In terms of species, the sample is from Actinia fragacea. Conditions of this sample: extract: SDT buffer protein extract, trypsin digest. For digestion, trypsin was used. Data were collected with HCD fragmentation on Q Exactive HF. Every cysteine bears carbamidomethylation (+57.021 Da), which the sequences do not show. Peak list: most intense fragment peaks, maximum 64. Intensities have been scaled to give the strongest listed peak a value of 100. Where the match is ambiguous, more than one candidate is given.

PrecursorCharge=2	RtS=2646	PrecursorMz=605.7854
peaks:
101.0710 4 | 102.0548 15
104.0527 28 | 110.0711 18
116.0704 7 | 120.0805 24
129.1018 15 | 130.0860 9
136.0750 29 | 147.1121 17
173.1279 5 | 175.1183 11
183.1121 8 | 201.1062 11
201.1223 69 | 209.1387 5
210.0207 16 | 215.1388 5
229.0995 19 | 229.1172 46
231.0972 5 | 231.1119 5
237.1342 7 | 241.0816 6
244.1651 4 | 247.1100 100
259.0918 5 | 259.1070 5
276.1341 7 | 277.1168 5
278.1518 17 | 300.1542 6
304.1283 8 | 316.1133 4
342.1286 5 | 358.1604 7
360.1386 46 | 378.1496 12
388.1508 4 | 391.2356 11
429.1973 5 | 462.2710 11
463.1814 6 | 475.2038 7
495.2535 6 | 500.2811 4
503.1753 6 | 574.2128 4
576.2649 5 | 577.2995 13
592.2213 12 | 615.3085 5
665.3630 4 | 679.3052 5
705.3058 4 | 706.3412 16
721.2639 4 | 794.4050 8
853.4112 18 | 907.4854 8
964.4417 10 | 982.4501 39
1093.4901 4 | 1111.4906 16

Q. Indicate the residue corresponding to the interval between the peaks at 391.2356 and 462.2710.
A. Spacing 71.0354 -> alanine (A), residue mass 71.0371.

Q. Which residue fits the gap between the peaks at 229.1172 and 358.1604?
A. The distance between the peaks is 129.0432, which fits the residue mass of glutamate (E), 129.0426.

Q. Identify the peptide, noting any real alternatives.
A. VEEFEDAIMK
Conf.: 99%

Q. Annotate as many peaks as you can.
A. 102.05 [imm E] | 104.05 [imm M] | 120.08 [imm F] | 129.10 [y(1)-H2O] | 130.09 [y(1)-NH3] | 147.11 [y(1)] | 201.12 [a(2)] | 229.12 [b(2)] | 231.10 [int. EE-CO] | 241.08 [int. EE-H2O] | 259.09 [int. EE] | 259.11 [int. EF-H2O] | 277.12 [int. EF] | 278.15 [y(2)] | 300.15 [int. DAI] | 316.11 [int. EDA] | 358.16 [b(3)] | 391.24 [y(3)] | 429.20 [int. EDAI] | 462.27 [y(4)] | 463.18 [int. FEDA] | 577.30 [y(5)] | 706.34 [y(6)] | 853.41 [y(7)] | 964.44 [y(8)-H2O] | 982.45 [y(8)] | 1093.49 [y(9)-H2O] | 1111.49 [y(9)]

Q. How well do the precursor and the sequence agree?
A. Against the calculated m/z of 605.7866, the error is -2.1 ppm.

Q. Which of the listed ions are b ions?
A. b2 and b3.

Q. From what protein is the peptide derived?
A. Ribonuclease Oy-like (LOC116305257, A0A6P8IYF9, Actinia tenebrosa), residues 188 to 197.

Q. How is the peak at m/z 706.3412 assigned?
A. At m/z 706.3412 the ion is y(6), which denotes the last 6 residues (EDAIMK), charge 1+.